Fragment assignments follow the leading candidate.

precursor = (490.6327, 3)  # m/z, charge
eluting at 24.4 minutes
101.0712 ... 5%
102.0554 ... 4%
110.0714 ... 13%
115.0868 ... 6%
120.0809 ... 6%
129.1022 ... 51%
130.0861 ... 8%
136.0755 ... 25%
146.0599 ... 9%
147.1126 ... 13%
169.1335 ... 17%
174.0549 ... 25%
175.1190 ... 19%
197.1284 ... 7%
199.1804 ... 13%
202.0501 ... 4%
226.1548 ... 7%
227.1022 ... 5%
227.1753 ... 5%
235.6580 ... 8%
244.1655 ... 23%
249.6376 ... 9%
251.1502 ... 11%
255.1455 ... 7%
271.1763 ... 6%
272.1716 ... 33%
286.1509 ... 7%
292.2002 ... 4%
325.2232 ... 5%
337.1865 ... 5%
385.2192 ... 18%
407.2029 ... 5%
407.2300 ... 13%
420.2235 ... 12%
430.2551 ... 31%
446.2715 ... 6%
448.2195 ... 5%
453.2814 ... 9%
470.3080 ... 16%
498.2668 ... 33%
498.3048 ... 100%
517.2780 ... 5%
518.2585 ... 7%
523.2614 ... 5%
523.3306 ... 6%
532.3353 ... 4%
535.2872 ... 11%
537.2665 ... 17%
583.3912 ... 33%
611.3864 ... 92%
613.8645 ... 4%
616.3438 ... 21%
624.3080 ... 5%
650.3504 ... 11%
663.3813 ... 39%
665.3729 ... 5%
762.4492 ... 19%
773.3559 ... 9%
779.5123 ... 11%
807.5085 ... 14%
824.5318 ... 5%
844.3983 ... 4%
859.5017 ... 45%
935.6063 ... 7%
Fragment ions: 498.3048 (b4) | 611.3864 (b5) | 129.1022 (y1-H2O) | 859.5017 (y7) | 663.3813 (y5) | 583.3912 (a5) | 430.2551 (y7 2+) | 136.0755 (imm Y) | 244.1655 (y2) | 616.3438 (internal-PVKQY) | 762.4492 (y6) | 385.2192 (b3) | 169.1335 (internal-PV-CO) | 470.3080 (a4) | 807.5085 (b7) | 199.1804 (internal-LI-CO) | 147.1126 (y1) | 407.2300 (y3) | 420.2235 (internal-KQY) | 779.5123 (a7) | 535.2872 (y4) | 453.2814 (internal-PVKQ) | 130.0861 (y1-NH3) | 197.1284 (internal-PV) | 286.1509 (b2) | 518.2585 (y4-NH3) | 226.1548 (y2-H2O) | 935.6063 (b8) | 523.3306 (b9-H2O 2+) | 517.2780 (y4-H2O) | 101.0712 (imm Q) | 325.2232 (internal-PVK) | 227.1753 (internal-LI) | 532.3353 (b9 2+) | 102.0554 (a1) | 613.8645 (b10 2+)
Best candidate: ERVLIPVKQYPK
Confidence: 0.99
Alternatives: -
Mods: none
Molecular formula: C69H116N18O17
Theoretical neutral mass: 1468.8766 Da
Precursor mass error: -0.2 ppm
Intensity explained: 72%
Backbone bonds with an ion: 10 of 11
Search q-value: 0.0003
Stretches of unproven order: E1-R2

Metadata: The analysed material came from Homo sapiens. Experimental condition: material: right atrium biopsy; clinical group: mitral valve regurgitation; fraction: 10. Enzyme: trypsin. Recorded with HCD fragmentation (instrument: Q Exactive).